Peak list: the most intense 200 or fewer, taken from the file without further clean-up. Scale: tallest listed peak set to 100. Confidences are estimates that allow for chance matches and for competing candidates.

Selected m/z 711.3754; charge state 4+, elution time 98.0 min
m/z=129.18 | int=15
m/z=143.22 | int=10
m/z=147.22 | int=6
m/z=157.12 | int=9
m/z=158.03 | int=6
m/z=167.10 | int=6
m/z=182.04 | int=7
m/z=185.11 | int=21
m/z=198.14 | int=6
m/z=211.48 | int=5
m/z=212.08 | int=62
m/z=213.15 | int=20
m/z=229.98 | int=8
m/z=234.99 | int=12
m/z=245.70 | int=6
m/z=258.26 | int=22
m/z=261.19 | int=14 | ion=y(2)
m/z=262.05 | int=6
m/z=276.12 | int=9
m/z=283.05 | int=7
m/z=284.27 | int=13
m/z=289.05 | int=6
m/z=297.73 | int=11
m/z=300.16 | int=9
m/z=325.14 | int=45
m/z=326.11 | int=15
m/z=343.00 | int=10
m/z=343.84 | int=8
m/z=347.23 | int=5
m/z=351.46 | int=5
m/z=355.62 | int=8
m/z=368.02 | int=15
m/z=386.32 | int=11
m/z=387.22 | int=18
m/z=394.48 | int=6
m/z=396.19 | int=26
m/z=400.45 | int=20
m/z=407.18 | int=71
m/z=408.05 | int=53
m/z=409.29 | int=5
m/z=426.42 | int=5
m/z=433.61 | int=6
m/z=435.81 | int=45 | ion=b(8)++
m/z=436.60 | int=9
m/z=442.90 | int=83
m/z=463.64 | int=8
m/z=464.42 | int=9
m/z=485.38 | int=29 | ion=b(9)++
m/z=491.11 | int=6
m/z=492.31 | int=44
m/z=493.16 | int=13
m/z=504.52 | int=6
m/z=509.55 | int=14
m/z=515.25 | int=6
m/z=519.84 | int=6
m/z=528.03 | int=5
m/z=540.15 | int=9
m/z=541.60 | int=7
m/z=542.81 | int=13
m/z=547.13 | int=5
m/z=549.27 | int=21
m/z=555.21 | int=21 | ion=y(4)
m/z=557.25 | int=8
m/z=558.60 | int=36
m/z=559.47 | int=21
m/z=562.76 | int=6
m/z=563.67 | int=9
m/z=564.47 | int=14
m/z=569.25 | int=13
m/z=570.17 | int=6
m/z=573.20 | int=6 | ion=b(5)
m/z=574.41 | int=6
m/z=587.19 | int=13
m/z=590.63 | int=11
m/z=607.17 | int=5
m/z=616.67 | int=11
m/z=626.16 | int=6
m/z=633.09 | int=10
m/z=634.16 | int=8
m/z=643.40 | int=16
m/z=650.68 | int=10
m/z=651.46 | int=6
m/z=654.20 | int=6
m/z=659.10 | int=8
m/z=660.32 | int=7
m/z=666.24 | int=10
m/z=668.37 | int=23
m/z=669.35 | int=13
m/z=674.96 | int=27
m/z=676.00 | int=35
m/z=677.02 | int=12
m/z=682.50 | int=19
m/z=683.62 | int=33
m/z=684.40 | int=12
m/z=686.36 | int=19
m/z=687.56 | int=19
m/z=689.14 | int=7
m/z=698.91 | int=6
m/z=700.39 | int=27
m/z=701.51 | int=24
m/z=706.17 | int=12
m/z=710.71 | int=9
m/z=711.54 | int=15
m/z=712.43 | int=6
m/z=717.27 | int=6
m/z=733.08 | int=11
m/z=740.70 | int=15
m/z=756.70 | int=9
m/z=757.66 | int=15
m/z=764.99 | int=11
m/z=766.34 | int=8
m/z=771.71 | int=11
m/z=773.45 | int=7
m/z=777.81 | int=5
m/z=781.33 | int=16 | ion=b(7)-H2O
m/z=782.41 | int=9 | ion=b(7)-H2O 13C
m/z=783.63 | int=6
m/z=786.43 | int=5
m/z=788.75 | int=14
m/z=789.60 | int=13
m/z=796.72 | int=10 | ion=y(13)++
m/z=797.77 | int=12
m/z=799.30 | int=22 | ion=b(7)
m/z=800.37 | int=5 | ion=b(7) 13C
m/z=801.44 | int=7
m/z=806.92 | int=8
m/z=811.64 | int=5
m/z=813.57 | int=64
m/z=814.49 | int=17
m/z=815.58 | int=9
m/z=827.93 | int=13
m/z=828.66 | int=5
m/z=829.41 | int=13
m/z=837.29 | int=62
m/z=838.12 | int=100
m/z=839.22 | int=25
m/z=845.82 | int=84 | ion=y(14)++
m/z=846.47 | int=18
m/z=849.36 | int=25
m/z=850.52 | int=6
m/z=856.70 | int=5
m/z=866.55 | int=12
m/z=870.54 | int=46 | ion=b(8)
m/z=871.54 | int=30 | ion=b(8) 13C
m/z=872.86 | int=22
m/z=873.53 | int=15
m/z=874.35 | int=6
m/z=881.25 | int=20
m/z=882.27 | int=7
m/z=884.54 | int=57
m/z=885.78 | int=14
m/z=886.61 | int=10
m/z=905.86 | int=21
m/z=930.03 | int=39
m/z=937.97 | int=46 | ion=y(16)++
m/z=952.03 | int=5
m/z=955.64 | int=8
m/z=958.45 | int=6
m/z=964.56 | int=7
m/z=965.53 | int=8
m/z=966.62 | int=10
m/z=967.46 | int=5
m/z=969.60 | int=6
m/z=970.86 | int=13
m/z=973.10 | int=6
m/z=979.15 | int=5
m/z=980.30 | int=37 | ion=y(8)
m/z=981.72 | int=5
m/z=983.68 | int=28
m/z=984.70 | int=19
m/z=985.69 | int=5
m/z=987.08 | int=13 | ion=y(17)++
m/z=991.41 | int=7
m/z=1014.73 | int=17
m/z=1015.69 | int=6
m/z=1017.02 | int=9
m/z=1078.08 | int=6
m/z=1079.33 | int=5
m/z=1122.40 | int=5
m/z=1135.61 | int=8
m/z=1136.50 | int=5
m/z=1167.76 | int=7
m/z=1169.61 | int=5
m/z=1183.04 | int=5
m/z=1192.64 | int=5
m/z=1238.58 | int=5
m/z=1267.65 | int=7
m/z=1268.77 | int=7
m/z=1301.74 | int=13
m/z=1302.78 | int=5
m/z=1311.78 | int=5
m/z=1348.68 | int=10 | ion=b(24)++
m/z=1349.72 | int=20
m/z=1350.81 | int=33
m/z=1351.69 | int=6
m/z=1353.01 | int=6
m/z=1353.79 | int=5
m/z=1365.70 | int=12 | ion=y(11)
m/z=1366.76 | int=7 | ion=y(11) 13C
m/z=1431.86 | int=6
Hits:
#1 [+43.0058]-HGFTSLLAVIAPNLPC[+57.0215]KPNTLM[+15.9949]FNK (prob. 55%)
Measured neutral mass: 2841.472 Da

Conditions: Taxon: Methylorubrum extorquens PA1. Recorded for this sample: strain: PA1; material: bacterial cells. Peptides were produced with trypsin as the protease. Data were collected with HCD fragmentation on Orbitrap Fusion. Fragment m/z values are accurate only to about 0.5.